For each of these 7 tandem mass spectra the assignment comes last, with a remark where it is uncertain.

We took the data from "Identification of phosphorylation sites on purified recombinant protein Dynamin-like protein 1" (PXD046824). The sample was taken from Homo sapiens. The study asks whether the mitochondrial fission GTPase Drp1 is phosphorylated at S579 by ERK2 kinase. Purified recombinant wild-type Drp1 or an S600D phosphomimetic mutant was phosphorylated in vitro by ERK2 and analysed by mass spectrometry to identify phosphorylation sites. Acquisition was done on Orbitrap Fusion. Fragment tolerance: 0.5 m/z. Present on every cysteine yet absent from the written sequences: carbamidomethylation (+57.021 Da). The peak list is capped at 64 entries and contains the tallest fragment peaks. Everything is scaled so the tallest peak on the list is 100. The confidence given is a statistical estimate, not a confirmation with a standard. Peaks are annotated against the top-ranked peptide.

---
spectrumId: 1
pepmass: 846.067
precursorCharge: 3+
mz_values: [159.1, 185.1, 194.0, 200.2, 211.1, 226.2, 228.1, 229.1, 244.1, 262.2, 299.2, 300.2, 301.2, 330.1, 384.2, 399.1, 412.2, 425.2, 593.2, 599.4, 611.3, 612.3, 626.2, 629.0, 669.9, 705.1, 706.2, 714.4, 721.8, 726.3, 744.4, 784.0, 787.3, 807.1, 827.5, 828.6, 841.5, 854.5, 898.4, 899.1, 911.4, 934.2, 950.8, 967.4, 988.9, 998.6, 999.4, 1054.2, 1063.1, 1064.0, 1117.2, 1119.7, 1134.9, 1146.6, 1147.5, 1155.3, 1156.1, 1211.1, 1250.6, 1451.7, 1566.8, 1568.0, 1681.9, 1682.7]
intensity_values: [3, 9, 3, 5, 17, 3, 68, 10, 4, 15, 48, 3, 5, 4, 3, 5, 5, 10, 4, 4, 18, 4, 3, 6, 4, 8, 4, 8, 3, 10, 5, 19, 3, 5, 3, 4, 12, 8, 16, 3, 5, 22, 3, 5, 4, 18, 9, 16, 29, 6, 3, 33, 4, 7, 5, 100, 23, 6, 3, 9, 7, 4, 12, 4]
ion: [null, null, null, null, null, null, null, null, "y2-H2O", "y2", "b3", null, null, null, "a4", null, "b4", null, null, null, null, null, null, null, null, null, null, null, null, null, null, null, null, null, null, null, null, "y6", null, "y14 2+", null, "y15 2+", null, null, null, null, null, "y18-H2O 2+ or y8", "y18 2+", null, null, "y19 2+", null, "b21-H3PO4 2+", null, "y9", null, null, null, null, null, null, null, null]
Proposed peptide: VAKIAEGAALM(+15.99)T(+79.97)ETTVECRFDK
ID confidence: possible
Runners-up: VAKIAEGAALM(+15.99)TET(+79.97)TVECRFDK - unlikely; VAKIAEGAALM(+15.99)TETT(+79.97)VECRFDK - unlikely
The peaks do not settle the modification site.

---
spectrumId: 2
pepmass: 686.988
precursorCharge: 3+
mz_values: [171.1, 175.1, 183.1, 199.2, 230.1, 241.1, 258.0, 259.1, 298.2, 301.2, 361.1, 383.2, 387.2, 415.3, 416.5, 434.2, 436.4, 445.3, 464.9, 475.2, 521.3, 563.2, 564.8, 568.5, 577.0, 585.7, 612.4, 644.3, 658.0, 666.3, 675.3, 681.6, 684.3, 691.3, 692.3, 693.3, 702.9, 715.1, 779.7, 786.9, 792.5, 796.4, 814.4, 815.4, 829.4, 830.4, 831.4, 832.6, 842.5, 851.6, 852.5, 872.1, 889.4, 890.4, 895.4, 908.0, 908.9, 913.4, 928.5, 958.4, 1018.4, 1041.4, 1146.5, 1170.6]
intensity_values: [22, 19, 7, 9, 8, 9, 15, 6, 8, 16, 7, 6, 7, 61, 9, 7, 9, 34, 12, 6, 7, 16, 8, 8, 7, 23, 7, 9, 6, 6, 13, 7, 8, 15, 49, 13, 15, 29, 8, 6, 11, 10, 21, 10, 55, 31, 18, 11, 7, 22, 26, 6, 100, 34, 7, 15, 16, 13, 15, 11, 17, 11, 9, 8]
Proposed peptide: no confident match

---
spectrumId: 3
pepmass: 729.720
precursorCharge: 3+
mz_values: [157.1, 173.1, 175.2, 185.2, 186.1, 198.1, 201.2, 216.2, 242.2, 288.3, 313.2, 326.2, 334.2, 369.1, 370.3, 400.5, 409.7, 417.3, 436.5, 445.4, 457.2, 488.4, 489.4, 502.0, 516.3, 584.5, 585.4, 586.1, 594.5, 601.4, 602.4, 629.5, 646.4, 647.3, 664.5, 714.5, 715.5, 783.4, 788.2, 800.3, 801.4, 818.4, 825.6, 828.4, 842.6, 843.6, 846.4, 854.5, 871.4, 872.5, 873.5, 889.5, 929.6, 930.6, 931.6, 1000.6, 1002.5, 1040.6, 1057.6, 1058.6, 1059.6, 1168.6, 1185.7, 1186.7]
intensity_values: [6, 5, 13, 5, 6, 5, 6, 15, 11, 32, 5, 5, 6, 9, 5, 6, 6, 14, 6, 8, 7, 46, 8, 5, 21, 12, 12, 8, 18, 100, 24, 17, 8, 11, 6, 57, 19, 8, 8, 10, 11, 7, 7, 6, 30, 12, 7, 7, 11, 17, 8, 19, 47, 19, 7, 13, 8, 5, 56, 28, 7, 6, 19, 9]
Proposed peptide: no peptide assigned

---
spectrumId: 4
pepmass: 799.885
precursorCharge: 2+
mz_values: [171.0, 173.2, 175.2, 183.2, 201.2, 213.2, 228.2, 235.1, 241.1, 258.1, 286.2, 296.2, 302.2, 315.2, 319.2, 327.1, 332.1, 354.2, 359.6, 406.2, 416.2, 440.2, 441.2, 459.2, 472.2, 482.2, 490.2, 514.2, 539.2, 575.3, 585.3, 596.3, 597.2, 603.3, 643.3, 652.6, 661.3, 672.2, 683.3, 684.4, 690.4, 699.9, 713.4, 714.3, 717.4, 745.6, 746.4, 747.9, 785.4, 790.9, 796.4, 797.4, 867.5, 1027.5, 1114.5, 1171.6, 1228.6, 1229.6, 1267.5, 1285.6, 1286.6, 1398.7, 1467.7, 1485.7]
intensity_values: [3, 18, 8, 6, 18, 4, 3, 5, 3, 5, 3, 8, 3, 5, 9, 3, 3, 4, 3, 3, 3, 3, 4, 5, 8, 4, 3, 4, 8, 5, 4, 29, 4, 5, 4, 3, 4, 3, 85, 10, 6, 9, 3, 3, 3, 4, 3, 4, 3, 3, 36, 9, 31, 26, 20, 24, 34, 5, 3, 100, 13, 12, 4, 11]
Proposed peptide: no peptide assigned

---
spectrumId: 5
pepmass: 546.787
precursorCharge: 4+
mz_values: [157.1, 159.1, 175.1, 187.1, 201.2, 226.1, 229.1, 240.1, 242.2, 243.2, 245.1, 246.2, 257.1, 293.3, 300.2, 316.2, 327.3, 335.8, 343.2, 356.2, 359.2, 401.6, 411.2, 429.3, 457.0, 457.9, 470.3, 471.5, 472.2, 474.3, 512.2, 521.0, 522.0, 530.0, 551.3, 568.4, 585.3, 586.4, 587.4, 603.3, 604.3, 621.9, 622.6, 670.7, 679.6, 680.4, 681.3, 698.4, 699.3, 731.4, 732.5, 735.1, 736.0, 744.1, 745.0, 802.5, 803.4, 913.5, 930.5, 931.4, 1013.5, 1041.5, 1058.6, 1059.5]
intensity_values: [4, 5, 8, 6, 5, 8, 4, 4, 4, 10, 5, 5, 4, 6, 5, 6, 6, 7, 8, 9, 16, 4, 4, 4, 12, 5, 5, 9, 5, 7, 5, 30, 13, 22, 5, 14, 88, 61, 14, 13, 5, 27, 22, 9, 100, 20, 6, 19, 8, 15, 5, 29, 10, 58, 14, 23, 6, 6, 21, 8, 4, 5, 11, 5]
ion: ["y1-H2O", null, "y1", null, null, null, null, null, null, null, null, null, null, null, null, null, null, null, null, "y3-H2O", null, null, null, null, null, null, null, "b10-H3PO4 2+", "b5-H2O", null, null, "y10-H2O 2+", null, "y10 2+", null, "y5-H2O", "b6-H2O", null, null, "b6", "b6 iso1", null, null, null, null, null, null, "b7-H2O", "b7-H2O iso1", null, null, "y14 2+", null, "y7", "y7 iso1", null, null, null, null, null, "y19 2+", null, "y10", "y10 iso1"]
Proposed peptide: SAM(+15.99)LAILS(+79.97)GVSWGASAIVAKR
ID confidence: possible
Runners-up: SAM(+15.99)LAILSGVS(+79.97)WGASAIVAKR - unlikely; SAM(+15.99)LAILSGVSWGAS(+79.97)AIVAKR - unlikely
The peaks do not settle the modification site.

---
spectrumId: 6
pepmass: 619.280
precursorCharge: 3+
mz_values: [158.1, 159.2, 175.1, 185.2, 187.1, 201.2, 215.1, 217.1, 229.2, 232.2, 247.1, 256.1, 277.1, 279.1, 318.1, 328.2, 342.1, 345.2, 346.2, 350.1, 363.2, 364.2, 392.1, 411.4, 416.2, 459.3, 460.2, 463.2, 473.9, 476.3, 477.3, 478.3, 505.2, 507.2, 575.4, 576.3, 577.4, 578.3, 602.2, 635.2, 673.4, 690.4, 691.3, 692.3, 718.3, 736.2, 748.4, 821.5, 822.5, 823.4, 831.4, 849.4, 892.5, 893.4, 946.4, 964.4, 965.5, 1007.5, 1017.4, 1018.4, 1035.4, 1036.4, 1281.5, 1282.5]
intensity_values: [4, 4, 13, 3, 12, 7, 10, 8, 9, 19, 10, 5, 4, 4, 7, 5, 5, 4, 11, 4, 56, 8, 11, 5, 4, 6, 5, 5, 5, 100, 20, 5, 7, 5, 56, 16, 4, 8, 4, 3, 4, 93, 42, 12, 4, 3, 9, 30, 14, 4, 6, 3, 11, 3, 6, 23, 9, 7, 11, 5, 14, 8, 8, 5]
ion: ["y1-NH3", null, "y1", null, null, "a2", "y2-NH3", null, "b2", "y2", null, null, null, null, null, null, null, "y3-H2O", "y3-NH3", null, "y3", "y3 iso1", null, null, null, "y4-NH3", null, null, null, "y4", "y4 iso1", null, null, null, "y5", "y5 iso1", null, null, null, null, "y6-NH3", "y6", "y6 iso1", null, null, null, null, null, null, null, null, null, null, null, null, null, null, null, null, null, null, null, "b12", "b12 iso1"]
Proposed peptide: LDLM(+15.99)DAGTDAM(+15.99)DVLMGR
ID confidence: confident
Runners-up: none close
Bond coverage: 7 of 16 | Protein's organism: Homo sapiens

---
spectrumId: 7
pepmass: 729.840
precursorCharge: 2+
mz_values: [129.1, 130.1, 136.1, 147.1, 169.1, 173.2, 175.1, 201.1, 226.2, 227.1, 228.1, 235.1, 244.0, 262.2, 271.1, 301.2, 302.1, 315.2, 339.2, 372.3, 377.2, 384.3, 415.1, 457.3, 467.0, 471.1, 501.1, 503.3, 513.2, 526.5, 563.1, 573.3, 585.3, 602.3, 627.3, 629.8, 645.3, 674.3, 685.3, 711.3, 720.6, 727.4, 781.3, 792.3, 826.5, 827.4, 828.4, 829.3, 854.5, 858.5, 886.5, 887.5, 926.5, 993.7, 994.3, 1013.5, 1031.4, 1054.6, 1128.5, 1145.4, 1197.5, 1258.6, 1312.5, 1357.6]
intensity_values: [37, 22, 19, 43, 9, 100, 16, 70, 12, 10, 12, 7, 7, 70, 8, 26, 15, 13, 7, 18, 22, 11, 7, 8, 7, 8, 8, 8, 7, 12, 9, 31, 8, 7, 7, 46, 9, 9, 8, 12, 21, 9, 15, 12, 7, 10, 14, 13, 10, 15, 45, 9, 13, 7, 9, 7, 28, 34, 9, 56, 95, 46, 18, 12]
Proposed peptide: none found